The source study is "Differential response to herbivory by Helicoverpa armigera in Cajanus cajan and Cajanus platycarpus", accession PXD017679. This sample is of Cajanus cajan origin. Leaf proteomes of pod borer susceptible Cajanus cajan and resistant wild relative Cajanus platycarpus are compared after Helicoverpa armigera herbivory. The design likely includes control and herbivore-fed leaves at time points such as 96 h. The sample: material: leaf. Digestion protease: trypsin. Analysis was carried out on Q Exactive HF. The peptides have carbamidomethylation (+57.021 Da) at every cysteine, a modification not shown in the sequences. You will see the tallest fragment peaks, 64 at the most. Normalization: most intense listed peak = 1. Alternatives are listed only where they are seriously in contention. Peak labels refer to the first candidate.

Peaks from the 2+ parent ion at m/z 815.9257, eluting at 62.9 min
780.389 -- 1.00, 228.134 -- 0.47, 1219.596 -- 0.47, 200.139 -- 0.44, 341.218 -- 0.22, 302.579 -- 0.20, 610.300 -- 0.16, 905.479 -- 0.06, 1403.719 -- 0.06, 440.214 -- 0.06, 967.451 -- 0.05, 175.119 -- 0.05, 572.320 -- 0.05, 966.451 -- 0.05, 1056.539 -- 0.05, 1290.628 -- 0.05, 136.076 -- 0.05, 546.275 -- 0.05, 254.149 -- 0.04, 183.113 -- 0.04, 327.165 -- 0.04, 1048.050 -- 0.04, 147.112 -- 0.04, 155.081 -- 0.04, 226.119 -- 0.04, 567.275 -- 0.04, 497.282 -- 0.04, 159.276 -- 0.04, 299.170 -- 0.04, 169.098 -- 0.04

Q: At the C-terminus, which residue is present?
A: Arginine, i.e. R.

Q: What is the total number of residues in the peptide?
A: Residue count: 15.

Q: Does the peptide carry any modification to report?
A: No modifications to list.

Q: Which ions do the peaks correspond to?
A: [(155.081, "internal PG"), (169.098, "internal AP"), (175.119, "y1"), (200.139, "a2"), (226.119, "internal APG"), (228.134, "b2"), (254.149, "internal PGV"), (341.218, "b3"), (440.214, "internal PGVAD"), (546.275, "y4"), (610.300, "y11++"), (780.389, "y6"), (966.451, "y8"), (967.451, "y8 isotope"), (1219.596, "y11"), (1290.628, "y12"), (1403.719, "y13")]

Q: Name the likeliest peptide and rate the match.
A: NILAPGVADPHGQWR - very high, 99%